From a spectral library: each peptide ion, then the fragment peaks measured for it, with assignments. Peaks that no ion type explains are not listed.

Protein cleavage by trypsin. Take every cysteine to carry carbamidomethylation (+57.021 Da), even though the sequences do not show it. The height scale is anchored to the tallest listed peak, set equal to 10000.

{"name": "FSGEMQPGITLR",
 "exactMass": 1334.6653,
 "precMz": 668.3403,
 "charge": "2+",
 "peak_list": {"102.055": [449, "imm(E)"],"104.053": [575, "imm(M)"],"120.081": [3635, "imm(F)"],"175.119": [1621, "y(1)+"],"187.071": [808, "int GE"],"207.112": [1508, "a(2)+"],"217.097": [498, "b(2)-H2O+"],"226.118": [561, "int QP"],"235.107": [889, "b(2)+"],"260.106": [733, "int MQ"],"261.089": [519, "int EM"],"274.102": [1026, "int SGE"],"274.118": [896, "b(3)-H2O+"],"288.202": [396, "y(2)+"],"389.250": [771, "y(3)+"],"393.175": [452, "a(4)+"],"403.160": [389, "b(4)-H2O+"],"405.144": [464, "int SGEM"],"421.171": [758, "b(4)+"],"559.356": [854, "y(5)+"],"656.407": [10000, "y(6)+"],"767.441": [687, "y(7)-NH3+"],"784.465": [1781, "y(7)+"],"915.505": [2651, "y(8)+"],"1044.545": [367, "y(9)+"],"1101.569": [2186, "y(10)+"],"1188.605": [1038, "y(11)+"]}}
Estimated probability: 0.99

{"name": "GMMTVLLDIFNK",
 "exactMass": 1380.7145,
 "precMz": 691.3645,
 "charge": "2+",
 "peak_list": {"104.053": [4321, "imm(M)"],"120.081": [9014, "imm(F)"],"129.102": [4478, "y(1)-H2O+"],"130.086": [2185, "y(1)-NH3+"],"147.112": [3098, "y(1)+"],"161.074": [3926, "a(2)+"],"173.128": [1631, "int TV-CO"],"183.113": [778, "int TV-H2O"],"185.165": [2312, "int VL-CO"],"189.069": [3096, "b(2)+"],"199.180": [2421, "int LL-CO"],"201.123": [3865, "int TV"],"213.159": [763, "int VL"],"215.084": [3484, "int MT-H2O"],"227.175": [891, "int LL"],"229.118": [2073, "int LD"],"233.095": [960, "int MT"],"261.156": [3982, "y(2)+"],"262.119": [753, "int FN"],"320.109": [1738, "b(3)+"],"342.201": [4600, "int LLD"],"376.186": [846, "int DIF"],"403.145": [4561, "b(4)-H2O+"],"408.223": [5967, "y(3)+"],"421.156": [810, "b(4)+"],"502.213": [1781, "b(5)-H2O+"],"521.308": [3386, "y(4)+"],"636.334": [4263, "y(5)+"],"749.417": [4668, "y(6)+"],"862.500": [10000, "y(7)+"],"961.571": [4163, "y(8)+"],"1062.618": [3821, "y(9)+"],"1193.657": [758, "y(10)+"]}}
Estimated probability: 0.99

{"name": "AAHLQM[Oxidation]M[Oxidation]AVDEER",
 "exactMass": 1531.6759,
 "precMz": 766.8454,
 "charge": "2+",
 "peak_list": {"110.071": [4011, "imm(H)"],"175.119": [1763, "y(1)+"],"262.129": [1259, "b(3)-H2O+"],"280.140": [10000, "b(3)+"],"304.161": [991, "y(2)+"],"393.223": [3560, "b(4)+"],"548.230": [1245, "y(4)+"],"663.808": [3560, "y(11)-CH4SO++"],"664.308": [3628, "y(11)-CH4SO++ M+1"],"695.808": [1196, "y(11)++"],"718.332": [1238, "y(6)+"],"734.846": [8110, "parent-CH4SO++"],"801.374": [1581, "y(7)-CH4SO+"],"1076.466": [3594, "y(9)-CH4SO+"],"1140.462": [1152, "y(9)+"],"1189.551": [1722, "y(10)-CH4SO+"]}}
Estimated probability: 0.99

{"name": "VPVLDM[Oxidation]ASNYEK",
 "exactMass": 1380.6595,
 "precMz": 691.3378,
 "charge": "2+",
 "peak_list": {"102.055": [1106, "imm(E)"],"129.102": [4639, "y(1)-H2O+"],"130.086": [3087, "y(1)-NH3+"],"136.075": [4399, "imm(Y)"],"147.113": [4751, "y(1)+"],"169.133": [8449, "a(2)+"],"197.128": [10000, "b(2)+"],"296.196": [1574, "b(3)+"],"310.212": [1731, "int PVL"],"425.240": [1141, "int PVLD"],"609.801": [1847, "y(11)-CH4SO++"],"640.294": [1105, "y(5)+"],"641.802": [4453, "y(11)++"],"711.331": [1999, "y(6)+"],"794.370": [1572, "y(7)-CH4SO+"],"858.367": [1294, "y(7)+"],"909.388": [2359, "y(8)-CH4SO+"],"973.388": [3126, "y(8)+"],"1022.476": [3980, "y(9)-CH4SO+"],"1086.474": [4502, "y(9)+"],"1121.542": [1856, "y(10)-CH4SO+"],"1185.544": [2204, "y(10)+"]}}
Estimated probability: 0.99